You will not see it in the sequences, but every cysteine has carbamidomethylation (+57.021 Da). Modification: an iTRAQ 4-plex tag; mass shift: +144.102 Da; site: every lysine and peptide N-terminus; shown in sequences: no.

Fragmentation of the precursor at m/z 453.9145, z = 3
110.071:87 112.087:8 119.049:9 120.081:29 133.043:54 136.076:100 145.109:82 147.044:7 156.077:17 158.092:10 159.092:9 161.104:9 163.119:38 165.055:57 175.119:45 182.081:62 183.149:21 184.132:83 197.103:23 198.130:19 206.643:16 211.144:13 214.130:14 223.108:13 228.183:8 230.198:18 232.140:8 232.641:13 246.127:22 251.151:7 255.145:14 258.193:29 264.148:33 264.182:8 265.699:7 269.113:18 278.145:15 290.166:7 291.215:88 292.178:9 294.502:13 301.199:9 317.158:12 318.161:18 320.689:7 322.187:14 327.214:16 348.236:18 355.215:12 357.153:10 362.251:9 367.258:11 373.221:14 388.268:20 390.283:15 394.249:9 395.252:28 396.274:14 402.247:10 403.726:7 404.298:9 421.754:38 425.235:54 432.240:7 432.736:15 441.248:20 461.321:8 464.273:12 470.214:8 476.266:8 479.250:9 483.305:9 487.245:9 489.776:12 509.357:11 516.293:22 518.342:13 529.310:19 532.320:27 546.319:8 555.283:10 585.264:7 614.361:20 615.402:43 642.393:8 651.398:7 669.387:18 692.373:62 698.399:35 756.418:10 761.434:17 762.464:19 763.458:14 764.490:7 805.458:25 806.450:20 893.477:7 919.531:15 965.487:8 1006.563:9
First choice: LHCLGRPLSY
Confidence: almost certain
Close rivals: nothing close
Precursor error: -2.5 ppm | Bond coverage: 8 of 9 | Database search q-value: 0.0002 | Measured neutral mass: 1358.722 Da | Termini: one end was not made by the enzyme
Peak annotations: Y immonium 136.076, H immonium 110.071, cleaved tag 145.109, y1 182.081, y6 692.373, C(cam) immonium 133.043, b1 258.193, b2 395.252, y7 805.458, b6++ 441.248, b2++ 198.130, y2 269.113, a1 230.198, int. LGR 327.214, b6-NH3++ 432.736, b3++ 278.145, b7++ 489.776, a2 367.258, b3 555.283, int. CLGR 487.245, y4 479.250, R-NH3 immonium 112.087, b8++ 546.319, y8 965.487, b6-H2O++ 432.240

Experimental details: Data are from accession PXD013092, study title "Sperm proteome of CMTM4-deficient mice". Sample species: Mus musculus. Experimental condition: material: sperm; itraq mix: Cmtm4 knockout and wild type. Digestion: trypsin. Acquired on Q Exactive.